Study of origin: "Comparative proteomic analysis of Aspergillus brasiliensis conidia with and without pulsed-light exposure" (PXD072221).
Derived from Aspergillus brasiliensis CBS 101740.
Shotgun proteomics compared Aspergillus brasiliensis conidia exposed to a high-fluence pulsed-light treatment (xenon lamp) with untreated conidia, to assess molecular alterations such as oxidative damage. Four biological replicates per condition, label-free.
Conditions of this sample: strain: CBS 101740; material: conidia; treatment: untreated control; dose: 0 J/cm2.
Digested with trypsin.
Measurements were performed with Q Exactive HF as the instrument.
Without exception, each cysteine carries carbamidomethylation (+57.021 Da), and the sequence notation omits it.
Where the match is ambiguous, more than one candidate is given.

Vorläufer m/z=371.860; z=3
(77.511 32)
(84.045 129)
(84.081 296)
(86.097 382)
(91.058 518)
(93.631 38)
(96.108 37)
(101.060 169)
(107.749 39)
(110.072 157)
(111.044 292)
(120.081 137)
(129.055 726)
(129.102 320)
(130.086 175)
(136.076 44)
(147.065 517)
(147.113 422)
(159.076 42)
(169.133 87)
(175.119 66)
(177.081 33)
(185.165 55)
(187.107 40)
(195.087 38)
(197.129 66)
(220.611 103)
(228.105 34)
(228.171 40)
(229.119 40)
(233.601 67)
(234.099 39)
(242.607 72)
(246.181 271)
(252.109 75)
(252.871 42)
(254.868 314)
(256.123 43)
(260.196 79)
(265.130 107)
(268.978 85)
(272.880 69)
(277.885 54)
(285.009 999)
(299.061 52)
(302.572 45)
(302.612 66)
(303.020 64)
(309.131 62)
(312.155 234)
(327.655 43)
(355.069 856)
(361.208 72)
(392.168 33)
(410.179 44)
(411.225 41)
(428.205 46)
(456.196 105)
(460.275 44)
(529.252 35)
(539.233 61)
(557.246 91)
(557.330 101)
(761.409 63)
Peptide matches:
  TGGHGFPVDVK - 0.99
Chemical formula: C50H76N14O15
Calculated monoisotopic mass: 1112.5615 Da
Backbone bonds with an ion: 8 of 10
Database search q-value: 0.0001
Protein match: Peroxisomal hydratase-dehydrogenase-epimerase (ASPBRDRAFT_36029, A0A1L9UYQ0)
Peak identities:
  84.08 imm. K-NH3
  110.07 imm. H
  120.08 imm. F
  129.10 y1-H2O
  130.09 y1-NH3
  147.11 y1
  159.08 b2
  177.08 b4^2
  228.17 y2-H2O
  246.18 y2
  327.66 b7^2
  361.21 y3
  392.17 b5-H2O
  410.18 b5
  460.28 y4
  529.25 a6
  539.23 b6-H2O
  557.25 b6
  557.33 y5
  761.41 y7